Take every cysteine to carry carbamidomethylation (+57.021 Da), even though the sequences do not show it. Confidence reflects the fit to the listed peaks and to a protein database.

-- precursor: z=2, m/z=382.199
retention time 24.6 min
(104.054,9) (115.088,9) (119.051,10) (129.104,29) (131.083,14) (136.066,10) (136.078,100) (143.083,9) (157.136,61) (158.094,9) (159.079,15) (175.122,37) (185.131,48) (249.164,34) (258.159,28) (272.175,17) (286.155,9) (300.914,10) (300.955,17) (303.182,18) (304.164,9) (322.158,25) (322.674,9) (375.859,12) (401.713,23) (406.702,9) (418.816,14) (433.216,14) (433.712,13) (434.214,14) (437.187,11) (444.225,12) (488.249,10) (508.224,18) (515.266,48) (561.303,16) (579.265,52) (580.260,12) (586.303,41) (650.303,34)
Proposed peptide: LAAADM[Oxidation]R (confidence 99%)
Molecular formula: C30H54N10O11S
Monoisotopic mass: 762.3694 Da
Explained intensity: 49%
Bonds covered: 6 of 6
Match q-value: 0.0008
Order taken from the database: none
Annotated peaks:
175.122	y1
322.158	y2
437.187	y3
508.224	y4
579.265	y5
650.303	y6
185.131	b2
158.094	y1-NH3
258.159	y2-CH4SO
444.225	y4-CH4SO
515.266	y5-CH4SO
586.303	y6-CH4SO
157.136	a2
104.054	Imm-M

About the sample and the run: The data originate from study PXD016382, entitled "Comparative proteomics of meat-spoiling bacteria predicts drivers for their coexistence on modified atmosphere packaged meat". Sample details: material: bacterial cells; medium: meat simulation medium; time: exponential growth phase. For digestion, trypsin was used. Acquired on Q Exactive HF-X with HCD.